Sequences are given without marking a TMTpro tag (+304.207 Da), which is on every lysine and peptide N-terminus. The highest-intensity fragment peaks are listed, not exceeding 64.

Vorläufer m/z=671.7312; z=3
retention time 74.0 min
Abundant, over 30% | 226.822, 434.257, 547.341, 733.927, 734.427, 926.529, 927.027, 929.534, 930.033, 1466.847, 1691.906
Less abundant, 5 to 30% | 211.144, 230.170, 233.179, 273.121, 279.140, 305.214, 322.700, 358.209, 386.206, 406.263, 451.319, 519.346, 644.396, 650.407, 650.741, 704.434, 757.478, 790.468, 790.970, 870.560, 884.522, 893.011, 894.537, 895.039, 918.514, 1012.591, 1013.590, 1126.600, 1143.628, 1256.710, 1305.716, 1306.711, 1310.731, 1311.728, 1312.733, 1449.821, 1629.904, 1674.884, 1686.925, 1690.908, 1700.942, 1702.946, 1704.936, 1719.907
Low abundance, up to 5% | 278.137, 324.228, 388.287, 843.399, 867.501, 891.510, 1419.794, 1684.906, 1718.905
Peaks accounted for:
884.522 → y4
1012.591 → y5 +Q
1143.628 → y6 +M
1256.710 → y7 +I
1466.847 → y9 +PL
733.927 → y9^2
790.468 → y10^2 +I
434.257 → b1 +E
547.341 → b2 +I
644.396 → b3 +P
757.478 → b4 +L
870.560 → b5 +I
704.434 → y3-NH3
867.501 → y4-NH3
1126.600 → y6-NH3
1449.821 → y9-NH3
406.263 → a1
519.346 → a2
324.228 → int(IPL)
305.214 → tag ion
734.427 → y9^2 isotope
1013.590 → y5 isotope
Proposed sequence: EIPLIMQYNKR, probability 0.99
Modified residues: only the fixed ones | Formula: C79[13C]14H155N19[15N]4O23S | Theoretical neutral mass: 2012.1738 Da | Precursor error: -1.0 ppm | Backbone bonds with an ion: 7 of 10 | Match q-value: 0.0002 | Protein match: Gliding-motility protein MglA (MglA, Q6MH29) | Residues: 133-143 | Species: Bdellovibrio bacteriovorus | Measured neutral mass: 2012.172 Da

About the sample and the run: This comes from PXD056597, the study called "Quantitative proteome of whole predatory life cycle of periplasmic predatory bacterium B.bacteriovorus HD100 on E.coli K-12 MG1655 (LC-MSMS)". This one is from Bdellovibrio bacteriovorus HD100. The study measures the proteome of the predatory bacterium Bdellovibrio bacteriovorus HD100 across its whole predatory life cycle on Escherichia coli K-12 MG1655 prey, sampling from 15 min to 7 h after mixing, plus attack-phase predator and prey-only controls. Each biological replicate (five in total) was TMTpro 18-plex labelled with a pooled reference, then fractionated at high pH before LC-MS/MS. Recorded for this sample: strain: HD100 and K-12 MG1655; material: cell pellet; genotype: wild type; medium: Ca/HEPES buffer. Enzyme: trypsin. Acquisition instrument: Orbitrap Fusion Lumos.